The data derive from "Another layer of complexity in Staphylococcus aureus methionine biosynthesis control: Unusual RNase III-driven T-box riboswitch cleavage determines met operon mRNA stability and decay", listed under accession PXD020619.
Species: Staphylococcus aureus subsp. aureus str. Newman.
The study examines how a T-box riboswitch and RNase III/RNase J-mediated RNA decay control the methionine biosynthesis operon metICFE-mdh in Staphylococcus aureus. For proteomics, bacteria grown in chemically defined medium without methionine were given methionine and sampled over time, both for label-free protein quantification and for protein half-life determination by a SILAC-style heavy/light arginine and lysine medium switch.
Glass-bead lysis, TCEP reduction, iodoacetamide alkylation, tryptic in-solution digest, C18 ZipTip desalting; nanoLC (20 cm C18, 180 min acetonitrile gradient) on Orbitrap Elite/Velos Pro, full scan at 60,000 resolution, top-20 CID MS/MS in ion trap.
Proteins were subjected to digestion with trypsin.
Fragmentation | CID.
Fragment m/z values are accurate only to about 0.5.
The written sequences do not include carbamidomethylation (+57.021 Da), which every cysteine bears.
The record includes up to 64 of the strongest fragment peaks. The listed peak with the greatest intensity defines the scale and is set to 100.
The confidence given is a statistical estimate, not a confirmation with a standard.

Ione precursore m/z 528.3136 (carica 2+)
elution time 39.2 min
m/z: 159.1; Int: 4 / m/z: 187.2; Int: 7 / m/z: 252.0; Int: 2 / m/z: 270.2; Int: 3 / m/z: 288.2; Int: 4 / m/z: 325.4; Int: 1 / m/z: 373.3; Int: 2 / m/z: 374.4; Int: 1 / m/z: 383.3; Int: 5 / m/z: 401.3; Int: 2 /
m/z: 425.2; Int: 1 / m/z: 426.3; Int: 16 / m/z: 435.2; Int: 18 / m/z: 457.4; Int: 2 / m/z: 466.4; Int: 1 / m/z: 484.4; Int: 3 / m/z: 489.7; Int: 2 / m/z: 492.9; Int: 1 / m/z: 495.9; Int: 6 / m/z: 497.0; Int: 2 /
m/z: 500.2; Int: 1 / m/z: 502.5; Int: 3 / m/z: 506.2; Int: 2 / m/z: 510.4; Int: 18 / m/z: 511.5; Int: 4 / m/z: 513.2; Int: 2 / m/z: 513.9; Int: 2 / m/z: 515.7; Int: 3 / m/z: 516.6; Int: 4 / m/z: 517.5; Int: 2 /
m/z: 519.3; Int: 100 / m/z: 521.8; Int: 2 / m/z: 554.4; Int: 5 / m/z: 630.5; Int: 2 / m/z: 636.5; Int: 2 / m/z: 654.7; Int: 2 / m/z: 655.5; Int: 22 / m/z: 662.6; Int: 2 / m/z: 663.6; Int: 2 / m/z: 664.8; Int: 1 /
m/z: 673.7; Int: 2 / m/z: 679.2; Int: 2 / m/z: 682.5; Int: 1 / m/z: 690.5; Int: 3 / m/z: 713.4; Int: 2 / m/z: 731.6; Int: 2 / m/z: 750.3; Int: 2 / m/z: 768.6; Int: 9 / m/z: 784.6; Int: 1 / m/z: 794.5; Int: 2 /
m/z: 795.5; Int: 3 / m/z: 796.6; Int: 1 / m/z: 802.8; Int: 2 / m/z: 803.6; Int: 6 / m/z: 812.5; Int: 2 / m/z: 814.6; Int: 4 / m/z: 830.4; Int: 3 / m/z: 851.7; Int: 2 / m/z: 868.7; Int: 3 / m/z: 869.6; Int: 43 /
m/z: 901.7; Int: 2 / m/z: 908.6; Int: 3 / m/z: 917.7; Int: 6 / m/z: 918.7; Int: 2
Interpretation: SVTLTQTVAK[Label:13C(6)15N(2)]
Reliability: very high, 99%
Formula: C39[13C]6H82N10[15N]2O16
Precursor error: +1.2 ppm
Matched intensity: 67%
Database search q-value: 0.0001
Taxon: Staphylococcus aureus
Measured neutral mass: 1054.613 Da
Interpreted peaks: {"519.3": "precursor-H2O^2", "869.6": "y(8)", "655.5": "y(6)", "435.2": "y(8)^2", "426.3": "y(4)", "768.6": "y(7)", "187.2": "b(2)", "554.4": "y(5)", "383.3": "b(4)-H2O", "288.2": "b(3)", "159.1": "a(2)", "502.5": "b(5)", "484.4": "b(5)-H2O", "270.2": "b(3)-H2O", "901.7": "b(9)", "812.5": "b(8)-H2O", "630.5": "b(6)", "851.7": "y(8)-H2O"}